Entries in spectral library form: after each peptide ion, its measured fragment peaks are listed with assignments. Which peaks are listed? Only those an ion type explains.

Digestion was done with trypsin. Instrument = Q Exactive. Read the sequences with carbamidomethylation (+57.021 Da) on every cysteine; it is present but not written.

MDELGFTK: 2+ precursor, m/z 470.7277
102.056 | 29 "Imm-E";
104.053 | 1000 "Imm-M";
120.081 | 401 "Imm-F";
129.103 | 254 "y1-H2O";
130.087 | 163 "y1-NH3";
147.113 | 234 "y1";
171.113 | 17 "int(LG)";
177.102 | 94 "int(GF-CO)";
205.097 | 80 "int(GF)";
215.139 | 35 "int(EL-CO)";
217.082 | 87 "int(DE-CO)";
219.081 | 158 "a2";
221.129 | 71 "int(FT-CO)";
225.123 | 64 "int(EL-H2O)";
230.151 | 142 "y2-H2O";
243.134 | 27 "int(EL)";
245.077 | 264 "int(DE)";
247.076 | 268 "b2";
248.161 | 502 "y2";
249.124 | 42 "int(FT)";
300.156 | 27 "int(ELG)";
306.145 | 96 "int(GFT)";
358.161 | 70 "int(DEL)";
376.117 | 41 "b3";
395.227 | 102 "y3";
415.182 | 133 "int(DELG)";
434.239 | 31 "y4-H2O";
452.251 | 442 "y4";
565.334 | 226 "y5";
676.364 | 39 "y6-H2O";
694.379 | 136 "y6";
809.404 | 269 "y7"
Estimated confidence: 0.99

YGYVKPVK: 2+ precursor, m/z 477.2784
129.103 | 349 "y1-H2O";
130.087 | 119 "y1-NH3";
136.076 | 1000 "Imm-Y";
147.113 | 175 "y1";
169.134 | 62 "int(PV-CO)";
193.098 | 104 "a2";
197.129 | 45 "int(PV)";
221.093 | 109 "b2";
228.171 | 37 "y2-H2O";
246.182 | 27 "y2";
320.161 | 23 "int(GYV)";
325.225 | 56 "y3-H2O";
343.235 | 261 "y3";
384.157 | 33 "b3";
453.321 | 18 "y4-H2O";
471.331 | 79 "y4";
570.397 | 37 "y5";
733.465 | 32 "y6";
790.485 | 85 "y7"
Estimated confidence: 0.99

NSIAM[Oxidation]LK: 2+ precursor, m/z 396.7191
129.103 | 717 "y1-H2O";
130.087 | 395 "y1-NH3";
147.113 | 589 "y1";
174.088 | 365 "a2";
185.056 | 100 "b2-NH3";
202.083 | 138 "b2";
242.186 | 64 "y2-H2O";
260.198 | 548 "y2";
272.162 | 83 "int(SIA)";
332.164 | 195 "int(IAM[Oxidation])";
343.235 | 186 "y3-CH4SO";
407.233 | 234 "y3";
414.272 | 888 "y4-CH4SO";
478.271 | 1000 "y4";
527.358 | 210 "y5-CH4SO";
591.353 | 109 "y5";
614.387 | 127 "y6-CH4SO"
Estimated confidence: 0.99

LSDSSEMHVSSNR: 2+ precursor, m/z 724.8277
110.072 | 330 "Imm-H";
112.087 | 38 "Imm-R-NH3";
157.061 | 81 "int(SS-H2O)";
158.093 | 45 "y1-NH3";
173.129 | 171 "a2";
175.072 | 111 "int(SS)";
175.120 | 219 "y1";
183.113 | 35 "b2-H2O";
199.072 | 44 "int(SE-H2O)";
201.124 | 126 "b2";
203.067 | 175 "int(SD)";
209.140 | 61 "int(HV-CO)";
217.081 | 37 "int(SE)";
237.134 | 88 "int(HV)";
269.108 | 83 "int(MH)";
272.089 | 94 "int(SDS-H2O)";
272.135 | 60 "y2-NH3";
286.104 | 48 "int(SSE-H2O)";
289.162 | 61 "y2";
290.099 | 106 "int(SDS)";
298.139 | 54 "b3-H2O";
304.114 | 71 "int(SSE)";
316.151 | 76 "b3";
359.164 | 26 "y3-NH3";
368.176 | 49 "int(MHV)";
376.196 | 118 "y3";
385.168 | 27 "b4-H2O";
403.181 | 51 "b4";
415.702 | 63 "y7++";
446.201 | 31 "y4-NH3";
463.228 | 781 "y4";
485.182 | 25 "int(SEMH)";
545.273 | 37 "y5-NH3";
562.295 | 714 "y5";
668.281 | 108 "y12++";
681.347 | 27 "y6-H2O";
682.326 | 83 "y6-NH3";
699.355 | 1000 "y6";
813.362 | 37 "y7-NH3";
830.392 | 562 "y7";
887.359 | 33 "b8";
959.438 | 260 "y8";
1046.472 | 318 "y9";
1133.505 | 414 "y10"
Estimated confidence: 0.99

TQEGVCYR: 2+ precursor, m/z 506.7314
101.071 | 74 "Imm-Q";
112.087 | 28 "Imm-R-NH3";
133.043 | 153 "Imm-C(cam)";
136.076 | 91 "Imm-Y";
158.093 | 95 "y1-NH3";
175.120 | 240 "y1";
187.072 | 34 "int(EG)";
212.104 | 82 "b2-H2O";
213.087 | 25 "b2-NH3";
230.114 | 243 "b2";
296.107 | 104 "int(CY-CO)";
317.130 | 23 "int(GVC)";
321.156 | 50 "y2-NH3";
324.100 | 49 "int(CY)";
338.181 | 120 "y2";
447.201 | 45 "y7-H2O++";
481.186 | 151 "y3-NH3";
498.213 | 305 "y3";
597.282 | 47 "y4";
654.304 | 701 "y5";
765.336 | 112 "y6-H2O";
783.349 | 1000 "y6";
894.377 | 259 "y7-NH3"
Estimated confidence: 0.99